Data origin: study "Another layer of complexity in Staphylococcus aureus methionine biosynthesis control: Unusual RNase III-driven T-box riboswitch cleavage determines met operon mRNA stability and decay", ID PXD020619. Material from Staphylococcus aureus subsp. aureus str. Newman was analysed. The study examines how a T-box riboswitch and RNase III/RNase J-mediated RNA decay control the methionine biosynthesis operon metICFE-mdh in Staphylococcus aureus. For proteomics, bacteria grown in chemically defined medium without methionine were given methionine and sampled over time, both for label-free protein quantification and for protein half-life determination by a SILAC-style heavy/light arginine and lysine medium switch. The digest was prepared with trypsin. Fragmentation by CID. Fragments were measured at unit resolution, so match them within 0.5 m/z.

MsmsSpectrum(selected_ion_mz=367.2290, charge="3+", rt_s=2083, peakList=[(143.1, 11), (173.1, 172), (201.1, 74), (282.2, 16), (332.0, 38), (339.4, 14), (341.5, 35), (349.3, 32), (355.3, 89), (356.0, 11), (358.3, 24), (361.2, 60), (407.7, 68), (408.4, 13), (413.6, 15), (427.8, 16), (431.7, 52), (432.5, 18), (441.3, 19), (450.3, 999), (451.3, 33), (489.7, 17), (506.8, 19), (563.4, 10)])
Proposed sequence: SISPVLKVEK, probability 90%
Precursor error: +0.3 ppm | Backbone bonds with an ion: 1 of 9 | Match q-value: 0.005 | Protein match: Probable tRNA sulfurtransferase (thiI, A6QHP9) | Neutral mass: 1098.665 Da | Stretches of unproven order: S1-I2, S3-K10
Fragment ions: 173.1 (a2), 201.1 (b2), 349.3 (y6-H2O++), 450.3 (y8++)